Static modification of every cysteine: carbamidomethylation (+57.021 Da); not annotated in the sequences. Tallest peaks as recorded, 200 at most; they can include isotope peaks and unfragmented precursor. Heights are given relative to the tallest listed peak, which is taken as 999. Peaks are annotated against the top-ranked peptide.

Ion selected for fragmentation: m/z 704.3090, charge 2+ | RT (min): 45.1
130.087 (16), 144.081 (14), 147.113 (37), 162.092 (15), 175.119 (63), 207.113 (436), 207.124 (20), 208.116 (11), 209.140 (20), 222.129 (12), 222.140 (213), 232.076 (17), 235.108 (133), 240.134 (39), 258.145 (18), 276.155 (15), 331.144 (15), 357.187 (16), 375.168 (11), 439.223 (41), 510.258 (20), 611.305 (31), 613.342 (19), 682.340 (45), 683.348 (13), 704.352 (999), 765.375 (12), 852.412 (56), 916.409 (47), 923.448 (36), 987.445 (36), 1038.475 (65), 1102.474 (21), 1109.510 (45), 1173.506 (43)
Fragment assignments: a2 = 207.11; b2 = 235.11; y10-CH4SO = 1038.48; y8-CH4SO = 852.41; y8 = 916.41; y6 = 682.34; y11-CH4SO = 1109.51; y11 = 1173.51; y3 = 439.22; y1 = 147.11; y9-CH4SO = 923.45; y9 = 987.45; y5 = 611.31; y10 = 1102.47; y4 = 510.26; y2-H2O = 258.15; y1-NH3 = 130.09; y2 = 276.16; y6 isotope = 683.35; y7-CH4SO = 765.38; a2 isotope = 208.12
Candidate peptides: {"SFADASM(+15.99)ATAYEK": 0.99}
Formula: C60H90N14O23S; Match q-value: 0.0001; From protein: Isocitrate dehydrogenase [NADP] (KK1_029958, A0A151S0R4); Organism: Cajanus cajan

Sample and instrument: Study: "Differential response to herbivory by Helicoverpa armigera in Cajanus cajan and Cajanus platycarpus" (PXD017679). The sample was obtained from Cajanus cajan. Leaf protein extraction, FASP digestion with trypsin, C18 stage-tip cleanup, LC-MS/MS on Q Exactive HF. Experimental condition: material: leaf. Digest: trypsin. Instrument of acquisition: Q Exactive HF.